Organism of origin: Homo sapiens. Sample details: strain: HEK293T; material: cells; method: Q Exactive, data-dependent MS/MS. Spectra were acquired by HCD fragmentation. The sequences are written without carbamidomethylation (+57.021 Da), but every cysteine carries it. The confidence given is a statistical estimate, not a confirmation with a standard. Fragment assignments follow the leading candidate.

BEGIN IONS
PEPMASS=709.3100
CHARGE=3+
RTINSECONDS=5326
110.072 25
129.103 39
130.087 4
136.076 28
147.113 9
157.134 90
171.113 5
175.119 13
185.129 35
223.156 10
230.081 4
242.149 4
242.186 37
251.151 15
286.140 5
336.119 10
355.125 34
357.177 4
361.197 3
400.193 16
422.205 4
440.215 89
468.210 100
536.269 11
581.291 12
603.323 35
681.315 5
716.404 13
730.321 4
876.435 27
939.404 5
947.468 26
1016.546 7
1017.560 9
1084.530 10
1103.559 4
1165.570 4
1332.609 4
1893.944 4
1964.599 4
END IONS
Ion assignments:
175.119,y1
603.323,y6
716.404,y7
876.435,y8
947.468,y9
1084.530,y10
730.321,y14++
185.129,b2
242.149,b3
357.177,b4
157.134,a2
171.113,LG internal
286.140,LGD internal
336.119,GDY internal
110.072,imm. H
136.076,imm. Y
Putative peptide: ALGDYM[Oxidation]GASCHACIGGTNVR, probability 90%
Mods: oxidation on M6 | Theoretical neutral mass: 2124.9139 Da | Error: -2.7 ppm | Explained intensity: 44% | From protein: Eukaryotic initiation factor 4A-I (EIF4A1, P60842) | Residues whose order the peaks leave open: A1-L2, Y5-M6, G7-C10, G15-V19